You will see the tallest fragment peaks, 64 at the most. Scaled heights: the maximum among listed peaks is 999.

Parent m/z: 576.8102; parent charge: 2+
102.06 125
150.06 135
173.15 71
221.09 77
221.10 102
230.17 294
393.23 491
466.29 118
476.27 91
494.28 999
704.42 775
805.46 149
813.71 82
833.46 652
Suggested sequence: (+229.16)-YTPLEVAM [99%]
Mods: a TMT 6/10/11-plex tag on the N-terminus; Explained intensity: 94%; Backbone bonds with an ion: 6 of 7; From protein: Fructose-bisphosphate aldolase B (aldob, Q8JH71); Cleavage: one end was not made by the enzyme; Order not shown by the fragments: P3-L4
Matched peaks:
150.06: y1 +M
221.10: y2 +A
393.23: b1 +(+229.16)-Y
494.28: b2 +T
704.42: b4 +PL
833.46: b5 +E
476.27: b2-H2O
466.29: a2
805.46: a5
102.06: imm. E
230.17: whole tag

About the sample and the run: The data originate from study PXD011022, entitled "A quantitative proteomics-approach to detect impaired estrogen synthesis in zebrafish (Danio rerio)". Material from Danio rerio was analysed. Sample conditions: material: liver; time: 21 days exposure. The peptides result from digestion with trypsin. Mass spectrometer used: Q Exactive.